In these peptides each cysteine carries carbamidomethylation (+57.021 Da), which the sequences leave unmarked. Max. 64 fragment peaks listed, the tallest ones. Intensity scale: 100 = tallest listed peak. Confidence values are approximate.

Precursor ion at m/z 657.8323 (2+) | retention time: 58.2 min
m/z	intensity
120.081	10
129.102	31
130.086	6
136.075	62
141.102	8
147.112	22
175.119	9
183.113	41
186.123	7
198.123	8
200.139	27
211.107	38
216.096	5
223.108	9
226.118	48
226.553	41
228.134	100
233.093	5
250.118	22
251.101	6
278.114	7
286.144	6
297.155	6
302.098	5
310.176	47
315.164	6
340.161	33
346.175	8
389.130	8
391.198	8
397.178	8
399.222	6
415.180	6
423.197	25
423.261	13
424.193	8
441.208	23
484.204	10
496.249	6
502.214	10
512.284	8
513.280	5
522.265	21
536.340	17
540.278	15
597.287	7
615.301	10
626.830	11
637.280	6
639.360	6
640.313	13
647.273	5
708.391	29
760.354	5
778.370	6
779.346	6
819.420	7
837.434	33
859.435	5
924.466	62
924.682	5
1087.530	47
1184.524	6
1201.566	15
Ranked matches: {"LNYSEGDLIYK": 0.99}
PTMs: none | Molecular formula: C60H91N13O20 | Calculated mass: 1313.6503 Da | Precursor error: -0.2 ppm | Intensity explained: 58% | Backbone bonds with an ion: 9 of 10 | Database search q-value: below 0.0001 | Residues whose order the peaks leave open: G6-D7
What each peak is:
129.10  y1-H2O
130.09  y1-NH3
136.08  immonium Y
147.11  y1
200.14  a2
211.11  b2-NH3
223.11  int(YS-CO)
228.13  b2
233.09  int(YS-H2O)
250.12  int(NY-CO)
251.10  int(YS)
278.11  int(NY)
302.10  int(EGD)
310.18  y2
389.13  int(SEGD)
391.20  b3
399.22  int(GDLI)
415.18  int(EGDL)
423.26  y3
536.34  y4
708.39  y6
819.42  y7-H2O
837.43  y7
924.47  y8
1087.53  y9
1201.57  y10

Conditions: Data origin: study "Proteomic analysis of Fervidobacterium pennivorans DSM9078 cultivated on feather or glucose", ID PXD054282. The sample was obtained from Fervidobacterium pennivorans DSM 9078. Experimental condition: strain: DSM 9078; genome: CP003260. Enzyme: trypsin. The peptides were measured on Orbitrap Exploris 480.